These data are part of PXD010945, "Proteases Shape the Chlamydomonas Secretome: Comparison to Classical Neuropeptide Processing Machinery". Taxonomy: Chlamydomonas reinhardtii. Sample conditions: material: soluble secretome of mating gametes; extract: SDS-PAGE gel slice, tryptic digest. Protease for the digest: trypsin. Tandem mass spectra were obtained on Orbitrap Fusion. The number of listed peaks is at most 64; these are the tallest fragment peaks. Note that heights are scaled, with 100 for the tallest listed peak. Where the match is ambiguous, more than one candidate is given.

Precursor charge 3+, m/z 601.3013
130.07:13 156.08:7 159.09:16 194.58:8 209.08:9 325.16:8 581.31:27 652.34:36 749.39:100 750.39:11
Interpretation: KYDLEAWFPASATFR
Confidence: 0.90
Close rivals: n/a
Mass error: -0.8 ppm; Backbone bonds with an ion: 4 of 14; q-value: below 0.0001; Protein: serine--tRNA ligase (CHLRE_03g189400v5, A8IRT6); Taxon: Chlamydomonas reinhardtii; Precursor neutral mass: 1800.882 Da
Fragment matches:
130.07 13 ?
156.08 7 ?
159.09 16 W immonium
194.58 8 ?
209.08 9 ?
325.16 8 b5(2+)
581.31 27 y5
652.34 36 y6
749.39 100 y7
750.39 11 ?